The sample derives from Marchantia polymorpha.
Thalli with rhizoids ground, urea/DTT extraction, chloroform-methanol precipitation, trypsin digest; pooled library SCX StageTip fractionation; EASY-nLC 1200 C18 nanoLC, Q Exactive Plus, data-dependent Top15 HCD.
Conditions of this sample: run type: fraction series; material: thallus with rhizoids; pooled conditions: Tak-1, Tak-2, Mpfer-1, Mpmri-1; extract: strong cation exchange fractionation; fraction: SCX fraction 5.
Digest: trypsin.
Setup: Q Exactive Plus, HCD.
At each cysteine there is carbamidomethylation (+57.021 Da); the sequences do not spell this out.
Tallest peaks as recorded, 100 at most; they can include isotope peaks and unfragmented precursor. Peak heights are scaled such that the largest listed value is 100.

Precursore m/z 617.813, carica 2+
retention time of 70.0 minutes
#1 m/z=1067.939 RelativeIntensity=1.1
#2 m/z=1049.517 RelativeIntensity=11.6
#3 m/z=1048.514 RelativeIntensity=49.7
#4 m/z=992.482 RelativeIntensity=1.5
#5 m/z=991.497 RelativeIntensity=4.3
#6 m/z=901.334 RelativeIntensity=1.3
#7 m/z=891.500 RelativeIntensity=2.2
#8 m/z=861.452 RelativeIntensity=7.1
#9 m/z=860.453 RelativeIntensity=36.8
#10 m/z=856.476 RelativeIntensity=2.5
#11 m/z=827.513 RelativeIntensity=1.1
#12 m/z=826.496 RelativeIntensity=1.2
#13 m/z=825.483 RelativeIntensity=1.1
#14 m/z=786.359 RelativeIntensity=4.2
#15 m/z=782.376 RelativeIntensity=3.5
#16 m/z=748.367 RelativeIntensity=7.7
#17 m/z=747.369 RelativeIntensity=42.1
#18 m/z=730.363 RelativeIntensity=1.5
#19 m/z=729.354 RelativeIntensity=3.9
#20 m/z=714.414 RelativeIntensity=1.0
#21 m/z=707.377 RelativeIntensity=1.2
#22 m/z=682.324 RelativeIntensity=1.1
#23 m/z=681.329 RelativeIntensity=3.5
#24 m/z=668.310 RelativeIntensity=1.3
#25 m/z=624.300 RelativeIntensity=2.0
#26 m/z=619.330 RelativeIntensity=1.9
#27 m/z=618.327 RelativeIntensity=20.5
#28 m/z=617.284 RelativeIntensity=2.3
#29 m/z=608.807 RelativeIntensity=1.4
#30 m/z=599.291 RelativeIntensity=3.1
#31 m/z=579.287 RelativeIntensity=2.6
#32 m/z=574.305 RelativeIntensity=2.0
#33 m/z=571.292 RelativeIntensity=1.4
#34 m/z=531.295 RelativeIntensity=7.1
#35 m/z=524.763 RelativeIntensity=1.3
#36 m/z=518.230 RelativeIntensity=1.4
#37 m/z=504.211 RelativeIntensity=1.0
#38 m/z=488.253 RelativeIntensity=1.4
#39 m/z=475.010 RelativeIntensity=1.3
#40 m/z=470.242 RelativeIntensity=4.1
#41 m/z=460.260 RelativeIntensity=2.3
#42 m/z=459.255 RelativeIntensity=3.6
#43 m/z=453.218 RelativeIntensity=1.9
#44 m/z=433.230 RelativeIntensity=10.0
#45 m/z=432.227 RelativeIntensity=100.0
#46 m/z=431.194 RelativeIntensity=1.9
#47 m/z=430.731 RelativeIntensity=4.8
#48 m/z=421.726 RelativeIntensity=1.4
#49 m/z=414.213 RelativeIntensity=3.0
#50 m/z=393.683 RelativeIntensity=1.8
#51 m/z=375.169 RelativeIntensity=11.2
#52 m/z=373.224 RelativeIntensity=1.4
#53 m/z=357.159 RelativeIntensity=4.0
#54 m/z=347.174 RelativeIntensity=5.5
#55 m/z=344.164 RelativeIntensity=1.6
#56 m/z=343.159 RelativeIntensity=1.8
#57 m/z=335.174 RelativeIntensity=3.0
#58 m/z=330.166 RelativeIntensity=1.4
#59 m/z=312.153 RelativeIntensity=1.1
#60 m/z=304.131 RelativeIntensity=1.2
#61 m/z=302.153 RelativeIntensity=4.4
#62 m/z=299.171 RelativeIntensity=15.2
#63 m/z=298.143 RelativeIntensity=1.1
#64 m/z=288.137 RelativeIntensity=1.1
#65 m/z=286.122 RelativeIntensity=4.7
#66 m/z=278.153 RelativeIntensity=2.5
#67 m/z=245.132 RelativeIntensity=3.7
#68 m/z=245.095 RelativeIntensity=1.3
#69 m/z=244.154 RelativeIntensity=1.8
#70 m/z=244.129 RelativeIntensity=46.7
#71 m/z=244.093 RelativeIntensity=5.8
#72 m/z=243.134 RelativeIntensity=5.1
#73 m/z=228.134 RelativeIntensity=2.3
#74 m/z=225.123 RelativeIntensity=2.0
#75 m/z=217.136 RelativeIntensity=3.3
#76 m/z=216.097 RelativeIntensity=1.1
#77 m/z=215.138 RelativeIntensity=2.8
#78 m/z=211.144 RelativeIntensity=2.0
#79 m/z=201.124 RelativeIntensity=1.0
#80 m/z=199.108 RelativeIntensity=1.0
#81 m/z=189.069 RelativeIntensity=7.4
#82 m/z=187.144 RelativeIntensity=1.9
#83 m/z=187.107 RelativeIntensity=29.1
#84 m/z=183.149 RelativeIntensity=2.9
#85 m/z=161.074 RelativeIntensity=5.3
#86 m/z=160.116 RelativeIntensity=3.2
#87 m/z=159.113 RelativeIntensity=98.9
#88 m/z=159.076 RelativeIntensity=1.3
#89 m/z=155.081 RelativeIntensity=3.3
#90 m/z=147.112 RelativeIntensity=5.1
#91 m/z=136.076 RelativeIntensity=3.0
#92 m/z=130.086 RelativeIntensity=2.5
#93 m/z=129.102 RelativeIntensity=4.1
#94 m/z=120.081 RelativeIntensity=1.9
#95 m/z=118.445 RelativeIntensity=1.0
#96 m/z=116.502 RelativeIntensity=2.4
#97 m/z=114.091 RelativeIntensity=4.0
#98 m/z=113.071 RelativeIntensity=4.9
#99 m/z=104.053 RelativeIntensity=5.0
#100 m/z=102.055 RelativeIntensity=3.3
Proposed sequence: SVGMIESVPGMK
ID confidence: confident, 99%
Molecular formula: C52H91N13O17S2
Monoisotopic mass: 1233.6097 Da
Backbone bonds with an ion: 9 of 11
Protein: Thiamine thiazole synthase, chloroplastic (THI1, A0A176WS53)
Protein positions: 257-268
Order not fixed by the main ion series: S1-V2, E6-S7
Annotation: 147.112 y1 | 278.153 y2 | 335.174 y3 | 432.227 y4 | 531.295 y5 | 747.369 y7 | 860.453 y8 | 430.731 y8++ | 991.497 y9 | 1048.514 y10 | 524.763 y10++ | 187.107 b2 | 244.129 b3 | 375.169 b4 | 488.253 b5 | 129.102 y1-H2O | 130.086 y1-NH3 | 729.354 y7-H2O | 421.726 y8-H2O++ | 357.159 b4-H2O | 470.242 b5-H2O | 599.291 b6-H2O | 159.113 a2 | 347.174 a4 | 460.260 a5 | 608.807 precursor-H2O++ | 155.081 internal PG | 161.074 internal GM-CO | 189.069 internal GM | 215.138 internal IE-CO | 217.136 internal MI-CO | 225.123 internal IE-H2O | 243.134 internal IE | 245.132 internal MI | 286.122 internal PGM | 288.137 internal VGM | 302.153 internal GMI | 312.153 internal IES-H2O | 330.166 internal IES | 431.194 internal GMIE | 102.055 Imm-E | 104.053 Imm-M | 160.116 a2 isotope | 433.230 y4 isotope | 730.363 y7-H2O isotope | 748.367 y7 isotope | 861.452 y8 isotope | 1049.517 y10 isotope